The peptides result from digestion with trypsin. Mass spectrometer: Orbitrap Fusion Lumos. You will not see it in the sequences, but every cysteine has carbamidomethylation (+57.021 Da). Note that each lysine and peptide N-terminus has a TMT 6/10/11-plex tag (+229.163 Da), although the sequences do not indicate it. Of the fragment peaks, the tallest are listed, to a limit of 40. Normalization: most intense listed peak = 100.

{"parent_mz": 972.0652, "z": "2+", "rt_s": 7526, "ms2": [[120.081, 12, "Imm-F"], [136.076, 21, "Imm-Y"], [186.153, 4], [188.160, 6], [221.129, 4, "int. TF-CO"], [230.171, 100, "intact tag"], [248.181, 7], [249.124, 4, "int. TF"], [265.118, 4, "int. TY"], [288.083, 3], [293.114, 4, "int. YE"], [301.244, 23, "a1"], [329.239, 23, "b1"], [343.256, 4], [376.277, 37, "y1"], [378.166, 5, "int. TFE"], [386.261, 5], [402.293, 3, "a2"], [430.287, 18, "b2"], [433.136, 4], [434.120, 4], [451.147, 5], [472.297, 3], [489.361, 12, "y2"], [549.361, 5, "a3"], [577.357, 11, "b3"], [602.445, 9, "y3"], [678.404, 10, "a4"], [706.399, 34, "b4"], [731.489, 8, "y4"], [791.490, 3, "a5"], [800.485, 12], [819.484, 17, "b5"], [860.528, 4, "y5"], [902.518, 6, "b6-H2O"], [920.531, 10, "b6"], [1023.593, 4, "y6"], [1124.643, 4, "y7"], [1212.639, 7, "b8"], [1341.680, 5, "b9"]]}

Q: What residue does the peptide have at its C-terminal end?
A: Residue: lysine (K).

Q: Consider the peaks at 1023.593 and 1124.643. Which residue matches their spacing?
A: That is a gap of 101.050, so it matches threonine (T) (residue mass 101.048).

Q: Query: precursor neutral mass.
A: 1942.116 Da, obtained as 2 × (m/z − 1.00728).

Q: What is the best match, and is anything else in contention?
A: VTFELTYEELLK
ID confidence: 99%
Other candidates: none found